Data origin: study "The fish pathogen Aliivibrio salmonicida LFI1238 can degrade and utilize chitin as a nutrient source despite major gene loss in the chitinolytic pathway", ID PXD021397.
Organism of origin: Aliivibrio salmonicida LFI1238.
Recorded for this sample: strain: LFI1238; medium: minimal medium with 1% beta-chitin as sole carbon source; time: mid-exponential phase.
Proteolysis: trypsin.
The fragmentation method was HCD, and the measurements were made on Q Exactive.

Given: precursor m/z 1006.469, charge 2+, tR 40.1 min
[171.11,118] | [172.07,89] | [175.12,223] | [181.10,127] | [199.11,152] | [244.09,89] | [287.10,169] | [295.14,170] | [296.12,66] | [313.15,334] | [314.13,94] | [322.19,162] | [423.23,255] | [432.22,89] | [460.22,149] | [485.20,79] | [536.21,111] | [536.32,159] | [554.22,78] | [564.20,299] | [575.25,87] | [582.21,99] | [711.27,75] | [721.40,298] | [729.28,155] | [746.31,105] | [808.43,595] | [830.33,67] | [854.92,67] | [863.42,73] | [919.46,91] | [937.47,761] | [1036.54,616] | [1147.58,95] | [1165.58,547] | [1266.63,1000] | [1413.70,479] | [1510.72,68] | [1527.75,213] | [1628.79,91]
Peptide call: GNDPTNFTEVESGQLTFR (confidence 0.99)
Formula: C86H130N24O32
Theoretical neutral mass: 2010.9283 Da
Bond coverage: 15 of 17
Organism: Aliivibrio salmonicida
Observed mass: 2010.923 Da
Order not fixed by the main ion series: G1-N2, G13-Q14
Interpreted peaks:
[171.11,118] "internal-PT-CO" | [172.07,89] "b2" | [175.12,223] "y1" | [181.10,127] "internal-PT-H2O" | [199.11,152] "internal-PT" | [244.09,89] "?" | [287.10,169] "b3" | [295.14,170] "internal-PTN-H2O" | [296.12,66] "internal-DPT-H2O" | [313.15,334] "internal-PTN" | [314.13,94] "internal-DPT" | [322.19,162] "y2" | [423.23,255] "y3" | [432.22,89] "?" | [460.22,149] "internal-PTNF" | [485.20,79] "b5" | [536.21,111] "?" | [536.32,159] "y4" | [554.22,78] "?" | [564.20,299] "?" | [575.25,87] "?" | [582.21,99] "b6-NH3" | [711.27,75] "?" | [721.40,298] "y6" | [729.28,155] "b7-NH3" | [746.31,105] "b7" | [808.43,595] "y7" | [830.33,67] "b8-NH3" | [854.92,67] "y15-NH3++" | [863.42,73] "y15++" | [919.46,91] "y8-H2O" | [937.47,761] "y8" | [1036.54,616] "y9" | [1147.58,95] "y10-H2O" | [1165.58,547] "y10" | [1266.63,1000] "y11" | [1413.70,479] "y12" | [1510.72,68] "y13-NH3" | [1527.75,213] "y13" | [1628.79,91] "y14"